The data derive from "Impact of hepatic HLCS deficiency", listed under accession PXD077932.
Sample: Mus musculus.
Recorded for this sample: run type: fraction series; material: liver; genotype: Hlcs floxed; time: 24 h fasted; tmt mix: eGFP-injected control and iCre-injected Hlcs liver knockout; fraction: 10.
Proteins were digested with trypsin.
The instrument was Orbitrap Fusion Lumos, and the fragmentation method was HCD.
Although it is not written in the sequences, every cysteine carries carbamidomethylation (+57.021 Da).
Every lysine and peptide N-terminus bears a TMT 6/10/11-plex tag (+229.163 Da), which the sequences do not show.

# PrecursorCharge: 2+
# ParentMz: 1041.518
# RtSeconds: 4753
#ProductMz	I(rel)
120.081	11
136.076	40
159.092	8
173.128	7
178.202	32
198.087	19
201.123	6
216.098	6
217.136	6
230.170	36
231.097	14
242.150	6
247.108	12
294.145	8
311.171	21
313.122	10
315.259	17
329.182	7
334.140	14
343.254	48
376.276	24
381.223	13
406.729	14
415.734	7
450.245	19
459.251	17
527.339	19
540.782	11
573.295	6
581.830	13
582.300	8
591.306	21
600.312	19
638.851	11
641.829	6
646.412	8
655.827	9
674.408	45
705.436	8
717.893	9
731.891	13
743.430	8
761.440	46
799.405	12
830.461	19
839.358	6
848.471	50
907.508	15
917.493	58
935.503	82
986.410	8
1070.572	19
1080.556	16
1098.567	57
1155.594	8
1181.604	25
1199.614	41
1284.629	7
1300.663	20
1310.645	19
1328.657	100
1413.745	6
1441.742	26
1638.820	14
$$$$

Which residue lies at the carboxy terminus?
Tyrosine (Y).

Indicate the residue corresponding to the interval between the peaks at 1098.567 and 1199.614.
The step is 101.047; threonine (T) has residue mass 101.048 and matches it.

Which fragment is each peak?
120.081: immonium F
136.076: immonium Y
173.128: SI-CO internal
198.087: QS-H2O internal
201.123: SI internal
216.098: QS internal
230.170: cleaved tag
231.097: TE internal
242.150: LQ internal
311.171: LQS-H2O internal
313.122: y2
315.259: a1
329.182: LQS internal
343.254: b1
527.339: b3
646.412: a4
674.408: b4
743.430: b5-H2O
761.440: b5
830.461: b6-H2O
848.471: b6
907.508: a7
917.493: b7-H2O
935.503: b7
1070.572: a8
1080.556: b8-H2O
1098.567: b8
1181.604: b9-H2O
1199.614: b9
1300.663: a10
1310.645: b10-H2O
1328.657: b10
1413.745: a11
1441.742: b11
1638.820: b13-H2O

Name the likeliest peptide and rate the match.
LPSFSSSYTELQSIMY 99%

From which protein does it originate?
Peroxisomal multifunctional enzyme type 2 (Hsd17b4, P51660), residues 331 to 346.

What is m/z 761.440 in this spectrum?
You are looking at b5 at m/z 761.440, which corresponds to the first 5 residues (LPSFS), charge 1+.

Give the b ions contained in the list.
b1, b3, b4, b5, b6, b7, b8, b9, b10 and b11.